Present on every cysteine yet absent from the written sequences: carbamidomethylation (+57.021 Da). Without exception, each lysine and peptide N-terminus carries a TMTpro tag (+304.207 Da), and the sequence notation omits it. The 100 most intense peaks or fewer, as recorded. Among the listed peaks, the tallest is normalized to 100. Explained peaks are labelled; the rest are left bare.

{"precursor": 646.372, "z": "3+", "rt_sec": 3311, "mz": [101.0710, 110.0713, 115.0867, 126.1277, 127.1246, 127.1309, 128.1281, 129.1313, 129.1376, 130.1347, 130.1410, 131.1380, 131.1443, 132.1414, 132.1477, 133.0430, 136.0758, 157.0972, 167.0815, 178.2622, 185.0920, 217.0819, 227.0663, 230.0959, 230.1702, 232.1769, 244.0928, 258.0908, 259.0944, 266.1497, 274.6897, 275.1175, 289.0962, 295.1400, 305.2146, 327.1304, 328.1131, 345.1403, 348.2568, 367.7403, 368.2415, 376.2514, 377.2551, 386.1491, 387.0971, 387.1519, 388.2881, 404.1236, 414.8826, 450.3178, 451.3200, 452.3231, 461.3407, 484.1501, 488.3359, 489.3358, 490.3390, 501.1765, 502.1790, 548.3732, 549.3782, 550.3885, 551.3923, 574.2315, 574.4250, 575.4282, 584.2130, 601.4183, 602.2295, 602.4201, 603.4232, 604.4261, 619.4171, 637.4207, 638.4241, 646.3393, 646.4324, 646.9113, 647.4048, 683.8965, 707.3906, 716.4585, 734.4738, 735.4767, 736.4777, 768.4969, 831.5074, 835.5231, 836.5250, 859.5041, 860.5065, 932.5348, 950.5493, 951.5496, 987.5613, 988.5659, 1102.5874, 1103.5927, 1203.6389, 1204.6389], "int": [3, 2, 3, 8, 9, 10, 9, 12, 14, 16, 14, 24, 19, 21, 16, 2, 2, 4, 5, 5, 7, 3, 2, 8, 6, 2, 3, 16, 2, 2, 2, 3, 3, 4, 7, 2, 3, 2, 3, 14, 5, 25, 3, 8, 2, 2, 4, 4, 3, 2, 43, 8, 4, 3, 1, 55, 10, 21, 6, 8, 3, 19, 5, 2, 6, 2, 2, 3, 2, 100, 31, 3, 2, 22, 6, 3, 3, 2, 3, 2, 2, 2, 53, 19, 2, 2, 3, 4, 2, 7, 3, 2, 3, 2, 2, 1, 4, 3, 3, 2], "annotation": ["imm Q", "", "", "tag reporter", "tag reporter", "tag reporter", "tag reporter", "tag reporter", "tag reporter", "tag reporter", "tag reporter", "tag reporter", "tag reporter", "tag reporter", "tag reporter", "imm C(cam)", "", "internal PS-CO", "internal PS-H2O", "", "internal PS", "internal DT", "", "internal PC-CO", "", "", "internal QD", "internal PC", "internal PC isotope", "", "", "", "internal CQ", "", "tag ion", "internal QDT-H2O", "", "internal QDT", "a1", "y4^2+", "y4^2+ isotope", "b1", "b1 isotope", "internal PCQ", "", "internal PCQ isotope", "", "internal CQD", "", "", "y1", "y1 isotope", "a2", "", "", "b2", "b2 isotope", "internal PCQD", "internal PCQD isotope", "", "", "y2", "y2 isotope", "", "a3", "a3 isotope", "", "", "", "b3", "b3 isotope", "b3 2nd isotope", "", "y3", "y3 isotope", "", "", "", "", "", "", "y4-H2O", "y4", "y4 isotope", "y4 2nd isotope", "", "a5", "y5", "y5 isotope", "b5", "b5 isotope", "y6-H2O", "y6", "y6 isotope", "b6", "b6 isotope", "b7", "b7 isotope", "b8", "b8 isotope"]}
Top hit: AILPCQDTPSVK
Estimated confidence: 99%
Modifications: only the fixed ones; Elemental formula: C73[13C]14H147N17[15N]4O25S; Intensity explained: 89%; Bond coverage: 10 of 11; Taxon: Mus musculus; Measured neutral mass: 1936.094 Da; Residues whose order the peaks leave open: P4-C5

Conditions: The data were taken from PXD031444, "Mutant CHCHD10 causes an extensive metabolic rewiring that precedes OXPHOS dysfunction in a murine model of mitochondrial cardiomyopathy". Source organism: Mus musculus. Experimental condition: material: heart. Proteolytic enzyme: trypsin. Instrument: Orbitrap Fusion Lumos, HCD.